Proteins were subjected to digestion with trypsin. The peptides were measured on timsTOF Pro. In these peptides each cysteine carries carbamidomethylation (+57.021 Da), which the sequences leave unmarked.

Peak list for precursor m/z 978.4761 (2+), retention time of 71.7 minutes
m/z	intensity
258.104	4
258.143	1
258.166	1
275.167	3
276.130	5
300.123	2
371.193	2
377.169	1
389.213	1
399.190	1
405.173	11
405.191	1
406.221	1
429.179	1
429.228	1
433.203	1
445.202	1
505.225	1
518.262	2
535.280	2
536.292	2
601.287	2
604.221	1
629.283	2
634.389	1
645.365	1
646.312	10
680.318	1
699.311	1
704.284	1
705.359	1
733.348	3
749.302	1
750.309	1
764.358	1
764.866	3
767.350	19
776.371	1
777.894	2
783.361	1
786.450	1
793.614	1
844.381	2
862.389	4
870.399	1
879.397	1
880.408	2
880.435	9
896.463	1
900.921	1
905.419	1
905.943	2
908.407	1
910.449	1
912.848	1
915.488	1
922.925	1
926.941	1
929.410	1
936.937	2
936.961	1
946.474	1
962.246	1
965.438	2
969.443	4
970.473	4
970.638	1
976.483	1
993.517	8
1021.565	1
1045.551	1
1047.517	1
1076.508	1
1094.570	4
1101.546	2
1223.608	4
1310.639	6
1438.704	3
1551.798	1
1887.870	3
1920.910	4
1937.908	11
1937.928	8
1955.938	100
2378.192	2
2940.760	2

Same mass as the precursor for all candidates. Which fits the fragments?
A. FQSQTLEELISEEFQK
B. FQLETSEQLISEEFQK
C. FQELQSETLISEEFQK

Pick C, FQELQSETLISEEFQK. Matched b and y fragment ions: 8 for A, 10 for B and 17 for C.

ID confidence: almost certain, 99%
Ions assigned:
y2+ +QK 275.167
y5+ +EEF 680.318
y6+ +S 767.350
y7+ +I 880.435
y8+ +L 993.517
y9+ +T 1094.570
y10+ +E 1223.608
y11+ +S 1310.639
y12+ +Q 1438.704
y13+ +L 1551.798
b2+ +FQ 276.130
b3+ +E 405.173
b4+ +L 518.262
b5+ +Q 646.312
b6+ +S 733.348
b7+ +E 862.389
b9+ +TL 1076.508
y2-NH3+ 258.143
y8-NH3+ 976.483
b5-NH3+ 629.283
b7-H2O+ 844.381
precursor+ 1955.938
int(QEL) 371.193